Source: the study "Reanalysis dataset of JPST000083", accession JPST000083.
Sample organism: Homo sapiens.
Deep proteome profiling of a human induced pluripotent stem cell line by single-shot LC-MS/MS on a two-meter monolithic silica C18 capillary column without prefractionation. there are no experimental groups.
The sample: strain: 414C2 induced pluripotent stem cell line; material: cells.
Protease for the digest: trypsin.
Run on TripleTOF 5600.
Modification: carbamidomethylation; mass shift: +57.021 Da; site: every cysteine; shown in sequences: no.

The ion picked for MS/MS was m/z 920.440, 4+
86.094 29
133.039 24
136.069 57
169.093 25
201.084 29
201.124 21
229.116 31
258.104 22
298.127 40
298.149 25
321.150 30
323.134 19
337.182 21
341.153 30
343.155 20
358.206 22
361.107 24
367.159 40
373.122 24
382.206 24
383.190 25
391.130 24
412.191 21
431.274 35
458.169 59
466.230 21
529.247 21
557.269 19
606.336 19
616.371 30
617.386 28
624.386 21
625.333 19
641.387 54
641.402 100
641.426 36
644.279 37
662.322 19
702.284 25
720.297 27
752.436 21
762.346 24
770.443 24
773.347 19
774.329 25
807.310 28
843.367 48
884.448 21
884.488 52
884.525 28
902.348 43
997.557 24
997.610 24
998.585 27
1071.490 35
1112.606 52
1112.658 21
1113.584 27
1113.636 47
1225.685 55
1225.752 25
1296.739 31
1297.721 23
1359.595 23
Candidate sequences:
1. AECTEESIVEQTYAPAECVSQAIDINEPIGNLK 90%
Modifications: only the fixed ones
Formula: C155H248N40O59S2
Calculated monoisotopic mass: 3677.7077 Da
Intensity explained: 30%
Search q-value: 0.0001
Protein: GA-binding protein alpha chain (GABPA, Q06546)
Protein positions: 20-52
Organism: Homo sapiens
Observed mass: 3677.731 Da
Order taken from the database: A1-E2, C3-Q21, P28-K33
Annotation: 641.402 -> y6+; 770.443 -> y7+; 884.488 -> y8+; 997.557 -> y9+; 1112.606 -> y10+; 1225.685 -> y11+; 1296.739 -> y12+; 201.084 -> b2+; 624.386 -> y6-NH3+; 752.436 -> y7-H2O+; 902.348 -> b8-H2O+; 1359.595 -> b12-H2O+; 373.122 -> internal-ECT-H2O; 391.130 -> internal-ECT; 644.279 -> internal-PAECVS; 86.094 -> L/I immonium